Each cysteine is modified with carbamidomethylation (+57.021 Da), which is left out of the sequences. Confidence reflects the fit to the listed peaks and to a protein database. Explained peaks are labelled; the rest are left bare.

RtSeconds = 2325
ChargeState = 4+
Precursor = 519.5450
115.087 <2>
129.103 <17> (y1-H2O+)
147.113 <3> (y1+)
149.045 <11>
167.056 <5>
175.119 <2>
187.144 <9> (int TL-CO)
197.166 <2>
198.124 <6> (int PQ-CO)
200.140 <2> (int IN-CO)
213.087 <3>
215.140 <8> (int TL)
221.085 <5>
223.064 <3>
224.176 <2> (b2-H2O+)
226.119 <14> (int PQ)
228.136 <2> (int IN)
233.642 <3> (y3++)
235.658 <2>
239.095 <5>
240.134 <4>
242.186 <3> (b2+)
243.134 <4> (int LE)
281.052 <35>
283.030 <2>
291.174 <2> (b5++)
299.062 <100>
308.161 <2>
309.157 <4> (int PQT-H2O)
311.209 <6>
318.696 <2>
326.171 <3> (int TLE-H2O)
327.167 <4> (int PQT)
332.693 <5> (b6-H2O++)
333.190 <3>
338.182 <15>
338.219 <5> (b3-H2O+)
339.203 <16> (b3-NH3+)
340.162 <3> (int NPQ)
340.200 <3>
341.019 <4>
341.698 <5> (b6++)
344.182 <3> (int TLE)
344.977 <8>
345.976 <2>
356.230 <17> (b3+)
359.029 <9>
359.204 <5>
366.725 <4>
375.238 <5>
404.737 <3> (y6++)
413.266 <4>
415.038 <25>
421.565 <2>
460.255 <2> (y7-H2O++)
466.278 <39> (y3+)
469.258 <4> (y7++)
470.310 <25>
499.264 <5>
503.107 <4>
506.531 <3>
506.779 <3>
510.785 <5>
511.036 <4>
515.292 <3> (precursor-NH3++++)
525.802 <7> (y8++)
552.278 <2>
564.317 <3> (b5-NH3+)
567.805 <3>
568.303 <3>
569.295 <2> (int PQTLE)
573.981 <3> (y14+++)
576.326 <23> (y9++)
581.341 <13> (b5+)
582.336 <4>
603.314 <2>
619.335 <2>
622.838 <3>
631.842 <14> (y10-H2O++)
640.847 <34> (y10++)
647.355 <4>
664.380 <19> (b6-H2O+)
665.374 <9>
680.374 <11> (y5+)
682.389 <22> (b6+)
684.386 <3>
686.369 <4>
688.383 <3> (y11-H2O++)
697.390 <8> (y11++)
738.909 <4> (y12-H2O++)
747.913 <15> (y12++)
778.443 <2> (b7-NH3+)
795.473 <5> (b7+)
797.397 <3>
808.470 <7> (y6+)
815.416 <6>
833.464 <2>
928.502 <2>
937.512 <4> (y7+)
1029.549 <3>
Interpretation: KINPQTLETLEKVDYRK, probability 99%
Theoretical neutral mass: 2074.1423 Da
Error: +4.2 ppm
Intensity explained: 50%
Precursor neutral mass: 2074.151 Da
Order not fixed by the main ion series: K1-I2, P4-Q5, V13-D14, Y15-R16

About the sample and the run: Sample: Homo sapiens. Proteins were subjected to digestion with trypsin. Fragmentation by HCD.